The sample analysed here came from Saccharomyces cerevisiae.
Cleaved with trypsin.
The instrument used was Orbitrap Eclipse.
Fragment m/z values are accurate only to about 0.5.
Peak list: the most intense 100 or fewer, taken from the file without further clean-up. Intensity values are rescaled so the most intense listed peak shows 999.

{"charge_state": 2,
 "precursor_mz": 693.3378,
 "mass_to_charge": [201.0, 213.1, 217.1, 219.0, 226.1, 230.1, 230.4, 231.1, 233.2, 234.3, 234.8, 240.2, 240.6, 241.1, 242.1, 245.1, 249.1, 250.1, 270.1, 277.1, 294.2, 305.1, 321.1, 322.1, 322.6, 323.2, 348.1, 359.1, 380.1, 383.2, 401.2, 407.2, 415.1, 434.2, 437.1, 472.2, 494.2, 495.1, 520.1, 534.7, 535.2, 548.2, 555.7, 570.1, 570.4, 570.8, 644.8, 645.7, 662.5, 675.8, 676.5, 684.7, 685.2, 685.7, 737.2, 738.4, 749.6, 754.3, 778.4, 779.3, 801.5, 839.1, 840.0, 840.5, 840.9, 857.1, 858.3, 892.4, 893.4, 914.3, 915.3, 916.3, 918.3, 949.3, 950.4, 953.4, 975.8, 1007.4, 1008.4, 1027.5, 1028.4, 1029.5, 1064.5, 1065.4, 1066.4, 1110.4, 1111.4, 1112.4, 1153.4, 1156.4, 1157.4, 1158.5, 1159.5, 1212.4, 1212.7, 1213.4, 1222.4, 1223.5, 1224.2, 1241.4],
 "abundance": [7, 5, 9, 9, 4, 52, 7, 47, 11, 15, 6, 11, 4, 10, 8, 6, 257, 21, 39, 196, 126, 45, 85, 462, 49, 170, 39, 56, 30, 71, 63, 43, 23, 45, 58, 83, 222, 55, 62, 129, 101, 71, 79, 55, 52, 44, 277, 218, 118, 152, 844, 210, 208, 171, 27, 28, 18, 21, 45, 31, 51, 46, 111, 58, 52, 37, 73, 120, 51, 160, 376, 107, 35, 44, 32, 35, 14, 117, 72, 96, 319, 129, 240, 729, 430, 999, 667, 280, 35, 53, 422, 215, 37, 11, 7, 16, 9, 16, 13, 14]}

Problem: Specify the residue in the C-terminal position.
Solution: R (arginine).

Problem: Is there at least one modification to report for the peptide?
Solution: None.

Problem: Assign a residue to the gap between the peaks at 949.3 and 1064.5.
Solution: Gap 115.2: aspartate (D), residue mass 115.0.

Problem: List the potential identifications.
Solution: TKELGYQEDFR (secure, 99%)

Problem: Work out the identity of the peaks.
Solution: 230.1 b2; 305.1 y2-NH3; 322.1 y2; 359.1 b3; 437.1 y3; 472.2 b4; 548.2 y4-H2O; 685.2 parent-NH3^2+; 840.5 y6-NH3; 914.3 y7; 949.3 b8; 950.4 b8 M+1; 1027.5 y8; 1064.5 b9; 1156.4 y9

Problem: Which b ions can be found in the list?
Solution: b2, b3, b4, b8 and b9.

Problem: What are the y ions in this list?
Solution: y2, y3, y7, y8 and y9.

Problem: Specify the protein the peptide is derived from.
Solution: General transcription and DNA repair factor IIH helicase subunit XPD/RAD3 (RAD3, P06839), residues 94 to 104.

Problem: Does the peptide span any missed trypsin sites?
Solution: Total missed: 1 (after K2).